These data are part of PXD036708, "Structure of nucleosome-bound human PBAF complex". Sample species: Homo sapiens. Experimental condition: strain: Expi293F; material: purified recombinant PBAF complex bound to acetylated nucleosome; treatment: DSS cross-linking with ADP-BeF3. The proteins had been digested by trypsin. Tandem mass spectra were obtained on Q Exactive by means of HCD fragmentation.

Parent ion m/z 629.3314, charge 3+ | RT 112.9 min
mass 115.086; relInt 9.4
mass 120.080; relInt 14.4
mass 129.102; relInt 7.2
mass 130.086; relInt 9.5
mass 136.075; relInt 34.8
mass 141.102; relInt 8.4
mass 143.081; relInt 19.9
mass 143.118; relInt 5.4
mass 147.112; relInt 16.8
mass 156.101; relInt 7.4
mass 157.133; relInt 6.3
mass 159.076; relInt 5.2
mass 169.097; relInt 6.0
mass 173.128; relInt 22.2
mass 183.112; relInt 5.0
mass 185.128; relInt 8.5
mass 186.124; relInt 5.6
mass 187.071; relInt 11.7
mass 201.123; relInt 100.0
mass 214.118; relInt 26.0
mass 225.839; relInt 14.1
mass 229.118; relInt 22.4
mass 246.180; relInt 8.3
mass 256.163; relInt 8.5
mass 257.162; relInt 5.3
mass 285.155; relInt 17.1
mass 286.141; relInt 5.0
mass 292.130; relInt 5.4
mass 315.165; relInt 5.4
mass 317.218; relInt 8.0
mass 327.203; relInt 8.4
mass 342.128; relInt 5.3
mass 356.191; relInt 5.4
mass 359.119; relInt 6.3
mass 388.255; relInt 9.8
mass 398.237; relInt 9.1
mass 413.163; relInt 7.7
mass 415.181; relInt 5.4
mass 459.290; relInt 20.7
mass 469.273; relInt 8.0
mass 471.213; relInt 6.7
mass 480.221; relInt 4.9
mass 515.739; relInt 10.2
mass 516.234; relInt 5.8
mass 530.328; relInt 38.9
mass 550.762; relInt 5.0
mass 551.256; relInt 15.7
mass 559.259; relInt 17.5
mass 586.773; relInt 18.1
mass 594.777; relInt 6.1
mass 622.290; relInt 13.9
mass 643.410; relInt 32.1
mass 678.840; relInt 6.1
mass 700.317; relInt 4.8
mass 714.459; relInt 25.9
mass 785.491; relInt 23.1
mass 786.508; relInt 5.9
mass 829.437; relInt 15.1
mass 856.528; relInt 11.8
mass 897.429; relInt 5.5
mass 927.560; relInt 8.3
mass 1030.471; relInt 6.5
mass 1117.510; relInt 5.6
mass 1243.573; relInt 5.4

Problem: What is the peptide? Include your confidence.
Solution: DIGEGN[+0.9840]LSTAAAAALAAAAVK
P(correct): 0.95

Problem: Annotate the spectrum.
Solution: 147.112 = y1 | 246.180 = y2 | 317.218 = y3 | 388.255 = y4 | 459.290 = y5 | 530.328 = y6 | 643.410 = y7 | 714.459 = y8 | 785.491 = y9 | 856.528 = y10 | 927.560 = y11 | 829.437 = y19(2+) | 229.118 = b2 | 286.141 = b3 | 415.181 = b4 | 700.317 = b7 | 1030.471 = b11 | 1243.573 = b14 | 129.102 = y1-H2O | 130.086 = y1-NH3 | 201.123 = a2 | 115.086 = int AA-CO | 143.081 = int AA | 157.133 = int AL-CO | 159.076 = int GE-CO | 185.128 = int AL | 187.071 = int GE | 214.118 = int AAA | 256.163 = int AAL | 285.155 = int AAAA | 315.165 = int TAAA | 327.203 = int AAAL | 359.119 = int GEGN[+0.9840]

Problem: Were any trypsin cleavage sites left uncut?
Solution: There are none.

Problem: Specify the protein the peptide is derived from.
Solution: SWI/SNF complex subunit SMARCC2 (SMARCC2, Q8TAQ2), residues 852 to 872.